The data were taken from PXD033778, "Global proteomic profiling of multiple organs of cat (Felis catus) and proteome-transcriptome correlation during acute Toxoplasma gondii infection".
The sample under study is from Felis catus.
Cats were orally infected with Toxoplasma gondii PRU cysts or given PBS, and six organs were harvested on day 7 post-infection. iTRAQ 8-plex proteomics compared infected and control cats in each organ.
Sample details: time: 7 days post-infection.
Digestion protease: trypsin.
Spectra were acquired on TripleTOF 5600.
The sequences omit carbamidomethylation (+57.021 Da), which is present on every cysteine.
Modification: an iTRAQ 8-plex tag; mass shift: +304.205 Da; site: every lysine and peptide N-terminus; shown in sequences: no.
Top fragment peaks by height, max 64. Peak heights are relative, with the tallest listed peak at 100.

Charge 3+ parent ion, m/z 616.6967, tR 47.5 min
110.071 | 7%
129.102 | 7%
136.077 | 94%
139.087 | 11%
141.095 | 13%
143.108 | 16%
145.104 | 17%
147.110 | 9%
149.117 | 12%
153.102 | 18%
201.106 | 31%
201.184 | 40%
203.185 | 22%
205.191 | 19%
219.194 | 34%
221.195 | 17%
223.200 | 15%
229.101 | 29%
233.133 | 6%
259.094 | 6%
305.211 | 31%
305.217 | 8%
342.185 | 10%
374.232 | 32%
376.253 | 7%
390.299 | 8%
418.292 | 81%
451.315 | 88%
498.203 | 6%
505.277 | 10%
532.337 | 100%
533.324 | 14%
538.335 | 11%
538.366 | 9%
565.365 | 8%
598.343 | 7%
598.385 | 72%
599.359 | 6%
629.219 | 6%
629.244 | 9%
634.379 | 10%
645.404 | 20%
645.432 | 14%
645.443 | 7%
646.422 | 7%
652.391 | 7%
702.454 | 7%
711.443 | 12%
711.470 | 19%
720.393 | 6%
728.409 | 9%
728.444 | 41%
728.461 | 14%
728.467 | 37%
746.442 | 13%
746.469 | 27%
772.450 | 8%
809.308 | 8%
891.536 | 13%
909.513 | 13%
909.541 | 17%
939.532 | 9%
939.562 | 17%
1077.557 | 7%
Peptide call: LNITYPMLFK - 99%
Chemical formula: C74[13C]14H142N18[15N]2O20S
Calculated mass: 1847.0840 Da
Explained intensity: 50%
From protein: Ubiquitin recognition factor in ER associated degradation 1 (UFD1, A0ABI7ZZC1)
Position in protein: 59-68
Fragment ions: 136.077 [immonium Y]; 201.106 [internal PM-CO]; 229.101 [internal PM]; 305.211 [intact tag]; 342.185 [internal PML]; 390.299 [a1]; 418.292 [b1]; 451.315 [y1]; 532.337 [b2]; 598.385 [y2]; 711.470 [y3]; 728.461 [b4-H2O]; 746.469 [b4]; 909.541 [b5]; 939.562 [y5]